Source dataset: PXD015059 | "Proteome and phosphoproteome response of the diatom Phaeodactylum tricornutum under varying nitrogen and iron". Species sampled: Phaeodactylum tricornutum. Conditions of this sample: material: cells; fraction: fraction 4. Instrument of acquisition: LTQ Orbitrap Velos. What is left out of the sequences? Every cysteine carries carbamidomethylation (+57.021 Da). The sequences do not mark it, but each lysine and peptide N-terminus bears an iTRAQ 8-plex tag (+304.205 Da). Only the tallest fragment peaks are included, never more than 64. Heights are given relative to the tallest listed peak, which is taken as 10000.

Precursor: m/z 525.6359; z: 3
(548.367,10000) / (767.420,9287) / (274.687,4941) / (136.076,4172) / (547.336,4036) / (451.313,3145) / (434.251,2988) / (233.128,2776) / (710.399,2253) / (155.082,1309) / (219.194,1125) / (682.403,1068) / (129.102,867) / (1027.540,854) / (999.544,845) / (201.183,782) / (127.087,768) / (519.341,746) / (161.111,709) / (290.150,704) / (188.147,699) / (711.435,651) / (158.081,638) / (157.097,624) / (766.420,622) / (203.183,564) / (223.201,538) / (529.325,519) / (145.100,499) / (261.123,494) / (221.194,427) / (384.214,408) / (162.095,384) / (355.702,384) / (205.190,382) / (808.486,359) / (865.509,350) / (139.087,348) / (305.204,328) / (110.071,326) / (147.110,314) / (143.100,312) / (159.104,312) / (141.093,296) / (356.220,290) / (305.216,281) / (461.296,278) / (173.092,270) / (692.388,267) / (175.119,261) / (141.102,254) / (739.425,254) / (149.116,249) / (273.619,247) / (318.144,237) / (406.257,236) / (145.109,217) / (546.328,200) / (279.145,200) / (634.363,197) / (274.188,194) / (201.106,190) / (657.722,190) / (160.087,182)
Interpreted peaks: 451.313 is y1 +K, 548.367 is y2 +P, 274.687 is y2^2, 711.435 is y3 +Y, 356.220 is y3^2, 808.486 is y4 +P, 865.509 is y5 +G, 434.251 is b1 +E, 547.336 is b2 +L, 710.399 is b3 +Y, 767.420 is b4 +G, 1027.540 is b6 +PY, 529.325 is b2-H2O, 692.388 is b3-H2O, 406.257 is a1, 519.341 is a2, 682.403 is a3, 739.425 is a4, 999.544 is a6, 127.087 is internal-GP-CO, 155.082 is internal-GP, 233.128 is internal-PY-CO, 261.123 is internal-PY, 318.144 is internal-YGP, 136.076 is Imm-Y, 305.216 is cleaved tag
Proposed sequence: ELYGPYPK
ID confidence: very strong, 99%
PTMs: only the fixed ones
Backbone bonds with an ion: 7 of 7
Precursor neutral mass: 1573.886 Da
Residues whose order the peaks leave open: none